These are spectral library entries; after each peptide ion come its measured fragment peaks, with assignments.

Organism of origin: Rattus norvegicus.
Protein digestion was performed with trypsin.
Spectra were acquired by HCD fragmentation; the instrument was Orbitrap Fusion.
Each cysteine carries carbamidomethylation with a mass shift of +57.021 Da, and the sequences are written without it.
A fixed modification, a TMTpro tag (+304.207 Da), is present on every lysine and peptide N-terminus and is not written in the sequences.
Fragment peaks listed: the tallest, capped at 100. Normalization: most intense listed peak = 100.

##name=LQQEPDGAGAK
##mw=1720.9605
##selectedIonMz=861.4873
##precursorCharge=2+
moz 138.055; intensity 5 | moz 155.093; intensity 13 | moz 173.150; intensity 5 | moz 173.497; intensity 23 | moz 173.502; intensity 37 | moz 175.119; intensity 13 | moz 195.076; intensity 8 | moz 225.098; intensity 6 | moz 227.103; intensity 16 | moz 230.170; intensity 54
moz 232.177; intensity 12 | moz 233.180; intensity 20 | moz 240.098; intensity 6 | moz 248.194; intensity 9 | moz 266.125; intensity 24 | moz 276.166; intensity 13 | moz 281.088; intensity 6 | moz 298.139; intensity 8 | moz 305.214; intensity 67; annotation tag ion | moz 312.119; intensity 5
moz 322.151; intensity 16 | moz 323.225; intensity 6 | moz 332.135; intensity 6 | moz 337.228; intensity 6 | moz 338.135; intensity 9 | moz 346.182; intensity 12 | moz 350.146; intensity 27 | moz 362.236; intensity 5 | moz 367.172; intensity 24 | moz 372.166; intensity 5
moz 381.701; intensity 22 | moz 388.288; intensity 19 | moz 390.304; intensity 36; annotation a1 | moz 392.246; intensity 9 | moz 406.261; intensity 8 | moz 417.220; intensity 22 | moz 418.298; intensity 100; annotation b1 | moz 427.182; intensity 9 | moz 434.257; intensity 17 | moz 451.320; intensity 73; annotation y1
moz 452.739; intensity 7 | moz 460.193; intensity 9 | moz 463.283; intensity 5 | moz 469.202; intensity 6; annotation internal PDGAGA | moz 477.298; intensity 5 | moz 478.204; intensity 33 | moz 501.245; intensity 6 | moz 508.341; intensity 32 | moz 522.356; intensity 19; annotation y2 | moz 546.357; intensity 47; annotation b2
moz 562.315; intensity 9 | moz 563.382; intensity 8 | moz 565.362; intensity 7 | moz 579.378; intensity 42; annotation y3 | moz 606.830; intensity 7 | moz 646.422; intensity 9; annotation a3 | moz 650.414; intensity 10; annotation y4 | moz 662.845; intensity 6 | moz 674.415; intensity 44; annotation b3 | moz 676.431; intensity 92
moz 685.355; intensity 21 | moz 690.353; intensity 8 | moz 691.357; intensity 31 | moz 707.437; intensity 64; annotation y5 | moz 728.306; intensity 7 | moz 733.888; intensity 5 | moz 740.874; intensity 10 | moz 759.377; intensity 6 | moz 762.394; intensity 35 | moz 771.430; intensity 6
moz 775.462; intensity 18; annotation a4 | moz 788.469; intensity 6 | moz 803.457; intensity 71; annotation b4 | moz 805.434; intensity 7; annotation y6-NH3 | moz 807.941; intensity 18 | moz 813.479; intensity 7 | moz 818.473; intensity 11 | moz 822.462; intensity 8; annotation y6 | moz 829.438; intensity 8 | moz 833.431; intensity 49
moz 852.448; intensity 6 | moz 852.971; intensity 8; annotation precursor-NH3^2 | moz 904.469; intensity 87 | moz 919.516; intensity 75; annotation y7 | moz 975.543; intensity 7 | moz 1003.536; intensity 75 | moz 1015.537; intensity 28; annotation b6 | moz 1048.558; intensity 8; annotation y8 | moz 1102.606; intensity 37 | moz 1143.592; intensity 10; annotation b8
moz 1159.586; intensity 7; annotation y9-NH3 | moz 1176.614; intensity 10; annotation y9 | moz 1200.617; intensity 6; annotation b9 | moz 1215.616; intensity 7 | moz 1286.669; intensity 9; annotation y10-H2O | moz 1304.676; intensity 8; annotation y10 | moz 1499.916; intensity 7 | moz 1561.830; intensity 6 | moz 1562.826; intensity 12 | moz 1565.841; intensity 17
Match confidence: almost certain

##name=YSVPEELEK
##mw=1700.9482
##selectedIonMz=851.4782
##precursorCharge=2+
moz 173.499; intensity 29 | moz 175.119; intensity 8 | moz 179.170; intensity 3 | moz 201.123; intensity 3 | moz 227.102; intensity 6 | moz 230.170; intensity 29 | moz 232.177; intensity 5 | moz 233.180; intensity 13 | moz 267.108; intensity 3 | moz 305.214; intensity 30; annotation tag ion
moz 318.123; intensity 5 | moz 322.240; intensity 3 | moz 323.225; intensity 6 | moz 335.149; intensity 8 | moz 356.145; intensity 8; annotation internal PEE | moz 388.288; intensity 9 | moz 418.299; intensity 6 | moz 419.758; intensity 6 | moz 420.241; intensity 15 | moz 428.764; intensity 5
moz 440.283; intensity 12; annotation a1 | moz 451.320; intensity 50; annotation y1 | moz 455.727; intensity 5 | moz 468.278; intensity 35; annotation b1 | moz 469.229; intensity 6; annotation internal PEEL | moz 521.289; intensity 3 | moz 521.782; intensity 4 | moz 524.794; intensity 3; annotation y6^2 | moz 527.314; intensity 5; annotation a2 | moz 535.268; intensity 6
moz 537.299; intensity 10; annotation b2-H2O | moz 549.284; intensity 10 | moz 551.224; intensity 4 | moz 555.309; intensity 52; annotation b2 | moz 555.356; intensity 3 | moz 564.404; intensity 15 | moz 579.377; intensity 4 | moz 580.363; intensity 14; annotation y2 | moz 598.271; intensity 4; annotation internal PEELE | moz 608.371; intensity 4
moz 610.827; intensity 18 | moz 626.383; intensity 17; annotation a3 | moz 634.372; intensity 3 | moz 636.367; intensity 16; annotation b3-H2O | moz 652.346; intensity 4 | moz 654.378; intensity 32; annotation b3 | moz 656.406; intensity 3 | moz 661.352; intensity 11 | moz 662.368; intensity 18 | moz 666.344; intensity 14
moz 675.349; intensity 5 | moz 678.435; intensity 4 | moz 680.267; intensity 12 | moz 682.336; intensity 3 | moz 693.446; intensity 18; annotation y3 | moz 701.881; intensity 6 | moz 744.378; intensity 3 | moz 747.458; intensity 3 | moz 775.452; intensity 14 | moz 781.405; intensity 5
moz 802.977; intensity 8 | moz 803.479; intensity 100 | moz 822.488; intensity 4; annotation y4 | moz 830.505; intensity 16 | moz 880.471; intensity 3; annotation b5 | moz 885.522; intensity 3 | moz 890.456; intensity 3 | moz 893.473; intensity 4 | moz 910.447; intensity 18 | moz 912.510; intensity 6
moz 944.590; intensity 4 | moz 951.534; intensity 4; annotation y5 | moz 1009.516; intensity 5; annotation b6 | moz 1023.531; intensity 9 | moz 1041.553; intensity 5 | moz 1042.553; intensity 6 | moz 1048.584; intensity 40; annotation y6 | moz 1094.570; intensity 3 | moz 1122.600; intensity 4; annotation b7 | moz 1147.648; intensity 3; annotation y7
moz 1155.641; intensity 5 | moz 1168.527; intensity 7 | moz 1186.720; intensity 4 | moz 1195.618; intensity 5 | moz 1234.682; intensity 5; annotation y8 | moz 1251.645; intensity 3; annotation b8 | moz 1283.556; intensity 7 | moz 1444.815; intensity 10 | moz 1445.818; intensity 10 | moz 1448.830; intensity 8
moz 1449.831; intensity 10 | moz 1450.834; intensity 13 | moz 1540.817; intensity 4 | moz 1541.812; intensity 7 | moz 1542.654; intensity 5 | moz 1545.658; intensity 3 | moz 1546.840; intensity 3 | moz 1547.674; intensity 4 | moz 1547.838; intensity 5 | moz 1548.668; intensity 5
Match confidence: almost certain

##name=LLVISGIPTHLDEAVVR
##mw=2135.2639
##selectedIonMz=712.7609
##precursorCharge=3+
moz 143.118; intensity 2; annotation internal GI-CO | moz 158.092; intensity 2; annotation y1-NH3 | moz 171.113; intensity 6; annotation internal GI | moz 173.092; intensity 3 | moz 173.500; intensity 11 | moz 175.119; intensity 21; annotation y1 | moz 183.113; intensity 4; annotation internal IS-H2O | moz 195.088; intensity 3 | moz 199.108; intensity 4; annotation internal PT | moz 201.123; intensity 3; annotation internal IS
moz 223.155; intensity 7; annotation internal HL-CO | moz 230.170; intensity 4 | moz 239.114; intensity 6; annotation internal TH | moz 240.134; intensity 8 | moz 249.098; intensity 3 | moz 251.150; intensity 8; annotation internal HL | moz 257.161; intensity 5; annotation y2-NH3 | moz 274.187; intensity 4; annotation y2 | moz 282.181; intensity 4 | moz 292.140; intensity 3
moz 305.214; intensity 6; annotation tag ion | moz 308.172; intensity 3 | moz 308.193; intensity 3 | moz 315.729; intensity 3 | moz 316.114; intensity 3; annotation internal DEA | moz 318.156; intensity 5; annotation internal PTH-H2O | moz 336.167; intensity 9; annotation internal PTH | moz 348.167; intensity 2 | moz 352.198; intensity 3; annotation internal THL | moz 366.177; intensity 3; annotation internal HLD
moz 371.193; intensity 3 | moz 372.271; intensity 3 | moz 373.239; intensity 5 | moz 373.255; intensity 2; annotation y3 | moz 373.740; intensity 7 | moz 380.193; intensity 4 | moz 390.303; intensity 9; annotation a1 | moz 406.782; intensity 5 | moz 407.283; intensity 5 | moz 415.182; intensity 2; annotation internal DEAV
moz 416.289; intensity 2 | moz 418.298; intensity 43; annotation b1 | moz 422.773; intensity 3 | moz 423.274; intensity 7 | moz 435.292; intensity 2 | moz 444.293; intensity 15; annotation y4 | moz 449.250; intensity 3; annotation internal IPTH | moz 451.320; intensity 4 | moz 457.785; intensity 4 | moz 466.790; intensity 3
moz 469.756; intensity 36; annotation y8^2 | moz 474.749; intensity 3 | moz 503.259; intensity 7 | moz 503.388; intensity 3; annotation a2 | moz 520.280; intensity 5; annotation y9^2 | moz 520.781; intensity 8 | moz 525.272; intensity 3 | moz 530.379; intensity 2 | moz 531.382; intensity 73; annotation b2 | moz 548.300; intensity 2
moz 555.325; intensity 3; annotation y5-H2O | moz 564.277; intensity 4; annotation internal PTHLD | moz 565.366; intensity 3 | moz 568.806; intensity 14; annotation y10^2 | moz 573.335; intensity 30; annotation y5 | moz 602.456; intensity 8; annotation a3 | moz 629.448; intensity 4 | moz 630.451; intensity 100; annotation b3 | moz 632.386; intensity 7 | moz 633.389; intensity 12
moz 665.326; intensity 3 | moz 688.362; intensity 34; annotation y6 | moz 693.319; intensity 4; annotation internal PTHLDE | moz 719.441; intensity 2 | moz 743.535; intensity 24; annotation b4 | moz 745.469; intensity 8 | moz 746.473; intensity 14 | moz 764.357; intensity 6 | moz 801.446; intensity 38; annotation y7 | moz 812.554; intensity 3; annotation b5-H2O
moz 830.567; intensity 11; annotation b5 | moz 845.541; intensity 8 | moz 846.995; intensity 2; annotation b13^2 | moz 863.425; intensity 6 | moz 869.577; intensity 23; annotation b6-H2O | moz 887.588; intensity 35; annotation b6 | moz 932.573; intensity 3 | moz 938.504; intensity 17; annotation y8 | moz 962.493; intensity 3 | moz 972.676; intensity 4; annotation a7
moz 1000.671; intensity 9; annotation b7 | moz 1001.593; intensity 5 | moz 1039.552; intensity 12; annotation y9 | moz 1118.594; intensity 5; annotation y10-H2O | moz 1119.592; intensity 5; annotation y10-H2O+i | moz 1136.605; intensity 53; annotation y10 | moz 1306.711; intensity 3; annotation y12 | moz 1307.711; intensity 5 | moz 1393.741; intensity 7; annotation y13 | moz 1507.829; intensity 3
Match confidence: almost certain

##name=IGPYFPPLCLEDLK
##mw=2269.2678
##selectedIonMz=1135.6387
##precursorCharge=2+
moz 155.081; intensity 2 | moz 173.498; intensity 16 | moz 173.503; intensity 3 | moz 175.119; intensity 2 | moz 177.818; intensity 2 | moz 183.149; intensity 3 | moz 186.037; intensity 2 | moz 192.449; intensity 2 | moz 197.128; intensity 2 | moz 199.108; intensity 2
moz 199.180; intensity 2 | moz 202.341; intensity 2 | moz 217.134; intensity 4 | moz 230.170; intensity 14 | moz 232.177; intensity 3 | moz 233.180; intensity 4 | moz 241.174; intensity 2 | moz 245.128; intensity 19 | moz 248.194; intensity 6 | moz 250.201; intensity 3
moz 261.123; intensity 2 | moz 274.296; intensity 2 | moz 294.449; intensity 2 | moz 304.230; intensity 3 | moz 305.214; intensity 26; annotation tag ion | moz 306.144; intensity 2 | moz 308.196; intensity 3; annotation internal PPL | moz 317.587; intensity 2 | moz 330.613; intensity 2 | moz 335.350; intensity 2
moz 348.257; intensity 4 | moz 358.212; intensity 19 | moz 362.235; intensity 14 | moz 362.272; intensity 6 | moz 366.238; intensity 2 | moz 373.187; intensity 2 | moz 378.267; intensity 12 | moz 388.251; intensity 3 | moz 388.288; intensity 4 | moz 390.303; intensity 14; annotation a1
moz 406.262; intensity 100 | moz 413.677; intensity 2 | moz 417.295; intensity 3 | moz 418.298; intensity 41; annotation b1 | moz 441.314; intensity 2 | moz 451.319; intensity 23; annotation y1 | moz 452.080; intensity 3 | moz 459.260; intensity 2 | moz 468.227; intensity 2; annotation internal PPLC | moz 471.297; intensity 7
moz 475.320; intensity 21; annotation b2 | moz 476.898; intensity 2 | moz 486.271; intensity 5 | moz 500.322; intensity 4 | moz 528.488; intensity 2 | moz 553.316; intensity 4 | moz 564.403; intensity 15; annotation y2 | moz 571.359; intensity 5 | moz 599.354; intensity 4 | moz 619.740; intensity 2
moz 622.388; intensity 15 | moz 632.373; intensity 2 | moz 645.088; intensity 2 | moz 647.466; intensity 2 | moz 650.383; intensity 46 | moz 679.430; intensity 6; annotation y3 | moz 682.411; intensity 2 | moz 694.891; intensity 8; annotation y9^2 | moz 707.440; intensity 12; annotation a4 | moz 710.354; intensity 3; annotation internal PPLCLE
moz 728.328; intensity 2; annotation internal PLCLED | moz 730.448; intensity 10 | moz 735.435; intensity 15; annotation b4 | moz 735.472; intensity 18 | moz 745.454; intensity 3 | moz 763.466; intensity 47 | moz 776.901; intensity 2 | moz 789.442; intensity 2 | moz 808.473; intensity 3; annotation y4 | moz 825.380; intensity 11
moz 839.372; intensity 2 | moz 848.553; intensity 2 | moz 854.509; intensity 13; annotation a5 | moz 876.550; intensity 27 | moz 882.503; intensity 22; annotation b5 | moz 884.596; intensity 2 | moz 922.517; intensity 4 | moz 933.571; intensity 13 | moz 976.614; intensity 4 | moz 1004.608; intensity 11
moz 1081.584; intensity 4; annotation y6 | moz 1085.608; intensity 4 | moz 1117.692; intensity 3 | moz 1195.933; intensity 2 | moz 1291.723; intensity 3; annotation y8 | moz 1388.776; intensity 18; annotation y9 | moz 1408.541; intensity 2 | moz 1455.943; intensity 2 | moz 1535.847; intensity 2; annotation y10 | moz 1716.875; intensity 2
Match confidence: almost certain

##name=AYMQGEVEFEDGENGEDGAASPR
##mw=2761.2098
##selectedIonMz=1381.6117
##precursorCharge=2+
moz 138.055; intensity 3 | moz 139.281; intensity 3 | moz 140.713; intensity 3 | moz 145.931; intensity 3 | moz 153.903; intensity 3 | moz 160.794; intensity 3 | moz 173.497; intensity 10 | moz 173.502; intensity 20 | moz 175.119; intensity 6; annotation y1 | moz 230.171; intensity 15
moz 232.178; intensity 5 | moz 233.180; intensity 5 | moz 241.017; intensity 4 | moz 248.194; intensity 4 | moz 255.145; intensity 17; annotation y2-NH3 | moz 272.172; intensity 6; annotation y2 | moz 279.760; intensity 4 | moz 289.300; intensity 3 | moz 293.523; intensity 4 | moz 305.214; intensity 28; annotation tag ion
moz 307.850; intensity 5 | moz 348.257; intensity 18; annotation a1 | moz 359.204; intensity 5; annotation y3 | moz 376.252; intensity 40; annotation b1 | moz 404.283; intensity 4 | moz 406.263; intensity 4 | moz 434.257; intensity 12 | moz 442.273; intensity 7 | moz 451.320; intensity 20 | moz 482.489; intensity 4
moz 491.279; intensity 9 | moz 511.320; intensity 5; annotation a2 | moz 539.315; intensity 26; annotation b2 | moz 548.474; intensity 4 | moz 558.299; intensity 68; annotation y6 | moz 576.368; intensity 9 | moz 580.363; intensity 9 | moz 604.362; intensity 11 | moz 642.359; intensity 6; annotation a3 | moz 670.354; intensity 21; annotation b3
moz 705.410; intensity 8 | moz 709.406; intensity 10 | moz 733.405; intensity 36 | moz 744.886; intensity 4 | moz 759.390; intensity 4 | moz 770.450; intensity 7 | moz 798.414; intensity 12; annotation b4 | moz 818.492; intensity 5 | moz 838.447; intensity 7 | moz 839.450; intensity 9
moz 846.488; intensity 33 | moz 859.389; intensity 8; annotation y9 | moz 953.474; intensity 6 | moz 974.433; intensity 5 | moz 984.474; intensity 7; annotation b6 | moz 985.480; intensity 9 | moz 1012.525; intensity 7 | moz 1013.028; intensity 100 | moz 1159.497; intensity 18; annotation y12 | moz 1179.570; intensity 36
moz 1187.608; intensity 5 | moz 1189.622; intensity 5 | moz 1254.022; intensity 4 | moz 1258.639; intensity 7 | moz 1292.656; intensity 7 | moz 1373.602; intensity 8 | moz 1591.801; intensity 5 | moz 1867.941; intensity 4
Match confidence: almost certain

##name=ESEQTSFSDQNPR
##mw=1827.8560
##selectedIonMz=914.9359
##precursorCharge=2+
moz 121.817; intensity 5 | moz 121.833; intensity 5 | moz 122.298; intensity 5 | moz 140.215; intensity 5 | moz 140.280; intensity 5 | moz 142.323; intensity 5 | moz 142.373; intensity 6 | moz 144.713; intensity 4 | moz 151.543; intensity 7 | moz 153.123; intensity 5
moz 153.442; intensity 5 | moz 158.092; intensity 7; annotation y1-NH3 | moz 170.558; intensity 6 | moz 171.487; intensity 5 | moz 172.285; intensity 6 | moz 172.762; intensity 5 | moz 173.346; intensity 5 | moz 173.501; intensity 51 | moz 175.119; intensity 12; annotation y1 | moz 177.040; intensity 6
moz 179.539; intensity 5 | moz 188.821; intensity 5 | moz 191.980; intensity 7 | moz 212.216; intensity 7 | moz 227.037; intensity 9 | moz 230.170; intensity 16 | moz 245.262; intensity 6 | moz 255.145; intensity 36; annotation y2-NH3 | moz 263.781; intensity 6 | moz 269.147; intensity 6
moz 272.172; intensity 25; annotation y2 | moz 278.009; intensity 8 | moz 305.215; intensity 17; annotation tag ion | moz 308.089; intensity 7 | moz 337.694; intensity 8 | moz 369.187; intensity 10; annotation y3-NH3 | moz 406.262; intensity 9; annotation a1 | moz 434.257; intensity 24; annotation b1 | moz 451.319; intensity 11 | moz 465.728; intensity 9
moz 475.285; intensity 7 | moz 507.086; intensity 7 | moz 514.273; intensity 100; annotation y4 | moz 575.306; intensity 8 | moz 609.461; intensity 7 | moz 629.300; intensity 7; annotation y5 | moz 645.613; intensity 8 | moz 650.333; intensity 11; annotation b3 | moz 705.249; intensity 7 | moz 713.412; intensity 7
moz 716.332; intensity 13; annotation y6 | moz 768.360; intensity 8 | moz 770.269; intensity 8 | moz 778.390; intensity 10; annotation b4 | moz 792.115; intensity 7 | moz 818.523; intensity 9 | moz 861.444; intensity 13 | moz 867.458; intensity 17 | moz 872.468; intensity 16 | moz 879.438; intensity 8; annotation b5
moz 945.831; intensity 7 | moz 966.468; intensity 15; annotation b6 | moz 980.314; intensity 8 | moz 988.347; intensity 7 | moz 1002.976; intensity 8 | moz 1051.480; intensity 11; annotation y9 | moz 1060.838; intensity 7 | moz 1179.539; intensity 13; annotation y10 | moz 1250.569; intensity 9 | moz 1315.595; intensity 16; annotation b9
moz 1354.719; intensity 7 | moz 1395.610; intensity 19; annotation y12 | moz 1458.547; intensity 10 | moz 1668.722; intensity 23 | moz 1670.732; intensity 14 | moz 1671.733; intensity 21 | moz 1672.740; intensity 40
Match confidence: almost certain